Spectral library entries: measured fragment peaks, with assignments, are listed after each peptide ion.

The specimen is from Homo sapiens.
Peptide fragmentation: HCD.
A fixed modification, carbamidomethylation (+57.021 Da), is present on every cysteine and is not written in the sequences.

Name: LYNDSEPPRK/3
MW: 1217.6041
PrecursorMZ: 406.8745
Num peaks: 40
110.072 4
129.052 5
129.102 24 y1-H2O+
130.086 5 y1-NH3+
136.076 86 immonium Y
145.097 4
173.128 6
185.055 4
201.123 8
202.081 4 internal-ND-CO
230.076 12 internal-ND
235.144 20
249.160 44 y4++
263.138 5
284.009 27
299.097 4
301.140 21
313.024 44
369.221 14
389.987 7
393.140 5 internal-YND
400.265 16 y3+
409.224 6
463.222 7 y8-NH3++
465.239 5
471.734 22 y8++
497.318 100 y4+
523.280 6
544.753 7 y9-NH3++
549.286 14
553.266 20 y9++
573.799 6
626.359 13 y5+
713.391 21 y6+
817.431 12
828.420 22 y7+
940.603 4
942.455 5 y8+
946.472 6
1205.879 4
Reliability: 99%

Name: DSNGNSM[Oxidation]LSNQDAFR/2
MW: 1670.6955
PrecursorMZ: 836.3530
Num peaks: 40
175.119 41 y1+
203.066 7 b2+
294.952 8
322.188 39 y2+
374.130 15 b4+
393.225 55 y3+
471.144 6 b5-NH3+
488.174 7 b5+
508.250 28 y4+
535.204 6
558.179 6 b6-NH3+
575.208 7 b6+
606.243 13
624.244 17
636.309 30 y5+
687.200 6
705.212 8 b7-NH3+
719.307 7
723.309 15
733.331 7 y6-NH3+
735.326 7 y13++
750.355 69 y6+
759.071 9
787.331 14
795.845 16
804.360 16 precursor-CH4SO++
810.823 7
818.294 6 b8-NH3+
819.355 24
827.854 14
888.314 6
933.437 7 y8-NH3+
950.471 100 y8+
952.471 7
1033.509 24 y9-CH4SO+
1097.513 38 y9+
1120.523 30
1184.536 63 y10+
1298.577 15 y11+
1355.615 16 y12+
Reliability: 98%